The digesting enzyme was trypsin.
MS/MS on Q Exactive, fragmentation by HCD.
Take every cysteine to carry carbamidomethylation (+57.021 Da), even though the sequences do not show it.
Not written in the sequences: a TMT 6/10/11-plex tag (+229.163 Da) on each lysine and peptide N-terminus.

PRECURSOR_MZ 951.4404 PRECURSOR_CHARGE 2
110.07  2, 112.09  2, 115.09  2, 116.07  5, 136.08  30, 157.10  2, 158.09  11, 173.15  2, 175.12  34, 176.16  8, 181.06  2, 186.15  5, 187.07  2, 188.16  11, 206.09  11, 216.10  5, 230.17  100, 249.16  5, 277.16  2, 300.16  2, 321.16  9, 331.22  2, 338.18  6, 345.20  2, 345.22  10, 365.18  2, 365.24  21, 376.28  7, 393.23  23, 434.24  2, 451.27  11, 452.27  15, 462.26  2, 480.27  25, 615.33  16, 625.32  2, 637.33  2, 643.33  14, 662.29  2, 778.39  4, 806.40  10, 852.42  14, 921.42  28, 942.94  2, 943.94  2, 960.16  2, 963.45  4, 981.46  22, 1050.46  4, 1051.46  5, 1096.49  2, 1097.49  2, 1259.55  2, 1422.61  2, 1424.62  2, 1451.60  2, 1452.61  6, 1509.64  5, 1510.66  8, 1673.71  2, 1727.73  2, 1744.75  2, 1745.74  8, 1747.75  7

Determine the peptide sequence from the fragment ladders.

Neutral mass 1900.866 Da (precursor m/z 951.4404, 2+).

y ions read from the C-terminal end; the starting point is water plus a proton (19.018):
y1 175.12: +156.10 = R
y2 338.18: +163.06 = Y
y3 451.27: +113.09 = L/I
y 637.33: +186.06 = a mass that would fit W, or A + D, or E + G
y 852.42: +215.09 = a mass that would fit N + T, or Q + S
y 981.46: +129.04 = E
y 1096.49: +115.03 = D
y 1259.55: +163.06 = Y
y 1422.61: +163.06 = Y
y 1509.64: +87.03 = S
From the end of the y ladder to the whole peptide (MH+): 392.23 = Y with the terminal +229.16

The b-ion series, read from the N-terminus, with a start of 1.007 (one proton):
b1 393.23: +392.22 = Y with the terminal +229.16
b2 480.27: +87.04 = S
b3 643.33: +163.06 = Y
b4 806.40: +163.07 = Y
b5 921.42: +115.02 = D
b6 1050.46: +129.04 = E
b 1451.60: +401.14 = a gap, left open
Going from the last b ion to the whole peptide (MH+ minus water): 432.26 = a gap, left open

Result: YSYYDE[215.09][186.06]LYR, incomplete where a mass is shown. Any L could be I.

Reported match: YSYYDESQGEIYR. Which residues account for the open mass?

SQ weighs 215.091, for the gap of 215.09.
GE weighs 186.064, for the gap of 186.06.
Its calculated mass is 1900.868 Da, and the precursor gives 1900.866.

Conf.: secure
Fragment assignments: 112.09: imm R-NH3, 136.08: imm Y, 158.09: y1-NH3, 175.12: y1, 187.07: GE internal, 216.10: SQ internal, 230.17: tag ion, 249.16: IY-CO internal, 277.16: IY internal, 300.16: GEI internal, 321.16: y2-NH3, 338.18: y2, 365.24: a1, 393.23: b1, 434.24: y3-NH3, 451.27: y3, 452.27: a2, 462.26: b2-H2O, 480.27: b2, 615.33: a3, 625.32: b3-H2O, 637.33: y5, 643.33: b3, 778.39: a4, 806.40: b4, 852.42: y7, 921.42: b5, 963.45: y8-H2O, 981.46: y8, 1050.46: b6, 1051.46: b6 iso1, 1096.49: y9, 1097.49: y9 iso1, 1259.55: y10, 1422.61: y11, 1451.60: b10, 1509.64: y12